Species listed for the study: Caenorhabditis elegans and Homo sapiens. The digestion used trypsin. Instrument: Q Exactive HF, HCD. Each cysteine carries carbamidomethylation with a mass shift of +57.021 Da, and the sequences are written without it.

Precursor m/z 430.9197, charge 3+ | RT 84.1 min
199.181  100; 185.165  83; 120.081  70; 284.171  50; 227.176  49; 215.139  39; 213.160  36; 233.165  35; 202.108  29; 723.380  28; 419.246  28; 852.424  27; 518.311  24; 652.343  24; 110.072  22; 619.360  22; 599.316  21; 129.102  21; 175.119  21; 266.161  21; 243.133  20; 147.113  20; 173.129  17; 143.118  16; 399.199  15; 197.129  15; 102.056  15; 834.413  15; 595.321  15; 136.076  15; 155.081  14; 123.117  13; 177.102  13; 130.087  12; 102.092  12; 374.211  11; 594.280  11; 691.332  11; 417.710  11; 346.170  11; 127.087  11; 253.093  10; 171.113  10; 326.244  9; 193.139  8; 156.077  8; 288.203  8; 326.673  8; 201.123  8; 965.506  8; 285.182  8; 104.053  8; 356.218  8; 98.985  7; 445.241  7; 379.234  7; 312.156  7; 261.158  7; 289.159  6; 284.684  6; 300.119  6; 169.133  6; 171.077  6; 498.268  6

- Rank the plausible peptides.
  VLLIEAGPVDHK
Reliability: 0.99

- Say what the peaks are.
  - Imm-E, 102.056
- Imm-H, 110.072
- y1-H2O, 129.102
- y1-NH3, 130.087
- y1, 147.113
- a2, 185.165
- b2, 213.160
- y2-H2O, 266.161
- y2, 284.171
- y5-H2O(2+), 289.159
- int. PVD, 312.156
- b3, 326.244
- y6(2+), 326.673
- int. LIE, 356.218
- y3, 399.199
- y8-H2O(2+), 417.710
- y4, 498.268
- y5, 595.321
- y6, 652.343
- y7, 723.380
- y8-H2O, 834.413
- y8, 852.424
- y9, 965.506

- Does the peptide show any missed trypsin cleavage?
  None.